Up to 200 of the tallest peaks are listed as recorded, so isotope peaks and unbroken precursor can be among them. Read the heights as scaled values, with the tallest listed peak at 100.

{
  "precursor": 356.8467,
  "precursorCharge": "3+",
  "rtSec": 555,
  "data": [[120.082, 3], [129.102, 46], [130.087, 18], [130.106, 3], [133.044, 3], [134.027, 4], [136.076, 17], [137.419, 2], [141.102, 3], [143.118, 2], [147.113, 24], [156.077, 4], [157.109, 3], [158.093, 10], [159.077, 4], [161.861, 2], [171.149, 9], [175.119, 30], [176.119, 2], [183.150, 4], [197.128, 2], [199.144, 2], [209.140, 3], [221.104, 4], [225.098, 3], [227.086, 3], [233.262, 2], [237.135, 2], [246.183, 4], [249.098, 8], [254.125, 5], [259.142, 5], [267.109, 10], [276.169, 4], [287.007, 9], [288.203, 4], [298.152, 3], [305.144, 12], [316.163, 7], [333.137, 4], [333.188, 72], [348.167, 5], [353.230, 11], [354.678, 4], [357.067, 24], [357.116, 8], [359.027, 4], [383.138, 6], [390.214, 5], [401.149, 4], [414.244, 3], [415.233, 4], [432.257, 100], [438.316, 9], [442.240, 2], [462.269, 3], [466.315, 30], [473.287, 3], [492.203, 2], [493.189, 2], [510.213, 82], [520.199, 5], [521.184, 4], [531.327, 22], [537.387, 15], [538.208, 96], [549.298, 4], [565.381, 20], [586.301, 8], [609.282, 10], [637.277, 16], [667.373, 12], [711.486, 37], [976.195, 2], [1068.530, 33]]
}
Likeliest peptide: C[Pyro-carbamidomethyl]KEHVVGTR
Posterior probability: 70%
Measured neutral mass: 1067.518 Da
Peaks accounted for: y1-H2O (157.109) | y1-NH3 (158.093) | int GT (159.077) | int VV-CO (171.149) | y1 (175.119) | int VV (199.144) | int HV-CO (209.140) | int HV (237.135) | int EH-H2O (249.098) | y2-NH3 (259.142) | int EH (267.109) | y2 (276.169) | y3-NH3 (316.163) | y3 (333.188) | b3-H2O (383.138) | y7-H2O^2 (390.214) | b3 (401.149) | y4-H2O (414.244) | y4-NH3 (415.233) | y4 (432.257) | a4 (510.213) | b4-H2O (520.199) | b4-NH3 (521.184) | y5 (531.327) | b4 (538.208) | a5 (609.282) | b5 (637.277) | parent (1068.530)

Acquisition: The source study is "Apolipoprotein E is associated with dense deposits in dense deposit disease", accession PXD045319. Organism of origin: Homo sapiens. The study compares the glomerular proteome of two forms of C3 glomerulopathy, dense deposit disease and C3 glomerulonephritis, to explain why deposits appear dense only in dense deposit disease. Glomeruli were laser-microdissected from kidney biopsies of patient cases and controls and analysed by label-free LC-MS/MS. Conditions of this sample: material: laser-microdissected glomeruli (FFPE kidney biopsy). enzyme=trypsin.